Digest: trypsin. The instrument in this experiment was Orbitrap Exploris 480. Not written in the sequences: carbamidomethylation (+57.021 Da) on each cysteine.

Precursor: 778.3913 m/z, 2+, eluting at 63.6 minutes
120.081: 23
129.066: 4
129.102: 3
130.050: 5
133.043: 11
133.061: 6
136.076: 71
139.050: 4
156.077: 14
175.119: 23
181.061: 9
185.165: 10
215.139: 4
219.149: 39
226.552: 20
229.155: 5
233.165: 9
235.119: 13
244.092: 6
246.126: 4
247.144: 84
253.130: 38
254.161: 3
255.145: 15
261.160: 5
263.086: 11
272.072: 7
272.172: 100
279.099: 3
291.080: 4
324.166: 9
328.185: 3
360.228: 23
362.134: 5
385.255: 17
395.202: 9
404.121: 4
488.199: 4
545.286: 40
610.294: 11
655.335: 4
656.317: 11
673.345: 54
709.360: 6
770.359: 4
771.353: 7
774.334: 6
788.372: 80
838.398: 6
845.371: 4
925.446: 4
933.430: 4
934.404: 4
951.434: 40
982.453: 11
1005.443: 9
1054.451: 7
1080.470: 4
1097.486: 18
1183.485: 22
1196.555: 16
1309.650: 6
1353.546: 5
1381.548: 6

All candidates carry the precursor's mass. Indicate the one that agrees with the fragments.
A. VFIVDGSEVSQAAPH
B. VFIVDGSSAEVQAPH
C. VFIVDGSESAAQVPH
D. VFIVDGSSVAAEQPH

Candidate A: VFIVDGSEVSQAAPH.

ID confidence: 99%
Marked peaks:
ion	m/z
imm(F)	120.081
y1	156.077
a2	219.149
y2-H2O	235.119
b2	247.144
y2	253.130
y3	324.166
internal IVD	328.185
b3	360.228
y4	395.202
y6	610.294
y7	709.360
y8	838.398
y9	925.446
y10	982.453
y11-NH3	1080.470
y11	1097.486
y12	1196.555
y13	1309.650